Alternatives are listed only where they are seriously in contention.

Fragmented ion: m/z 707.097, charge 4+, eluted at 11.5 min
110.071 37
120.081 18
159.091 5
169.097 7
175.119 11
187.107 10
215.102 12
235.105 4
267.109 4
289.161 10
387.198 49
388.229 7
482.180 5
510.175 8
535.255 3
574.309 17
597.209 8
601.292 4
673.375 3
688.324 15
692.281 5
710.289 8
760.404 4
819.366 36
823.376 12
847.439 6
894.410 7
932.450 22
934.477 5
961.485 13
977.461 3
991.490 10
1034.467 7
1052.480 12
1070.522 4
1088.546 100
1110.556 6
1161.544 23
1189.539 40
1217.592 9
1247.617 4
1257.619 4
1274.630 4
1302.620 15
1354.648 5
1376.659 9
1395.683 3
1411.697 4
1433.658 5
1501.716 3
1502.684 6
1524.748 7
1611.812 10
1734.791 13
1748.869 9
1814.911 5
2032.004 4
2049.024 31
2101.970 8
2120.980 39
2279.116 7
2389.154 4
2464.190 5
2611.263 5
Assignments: y1 +R (175.119), y3 +GG (289.161), y4 +V (388.229), y5 +W (574.309), y6 +V (673.375), y7 +S (760.404), y8 +S (847.439), y9 +S (934.477), y10 +G (991.490), y11 +P (1088.546), y12 +E (1217.592), y13 +H (1354.648), y14 +F (1501.716), y17 +TVL (1814.911), y19 +PH (2049.024), y21 +TE (2279.116), y23 +GQ (2464.190), y24 +F (2611.263), b2 +VD (215.102), y19-17 (2032.004), y22-18 (2389.154), a2 (187.107), internal-HE (267.109), imm. H (110.071), imm. F (120.081), imm. W (159.091)
What it could be:
  VDFGQTEPHTVLFHEPGSSSVWVGGR (confidence 99%)
Formula: C127H185N35O39
Theoretical neutral mass: 2824.3569 Da
Explained intensity: 43%
Observed mass: 2824.359 Da

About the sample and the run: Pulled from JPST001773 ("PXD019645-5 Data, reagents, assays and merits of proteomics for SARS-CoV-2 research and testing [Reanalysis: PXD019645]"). Peptides were produced with trypsin as the protease. Which instrument? Orbitrap Fusion Lumos.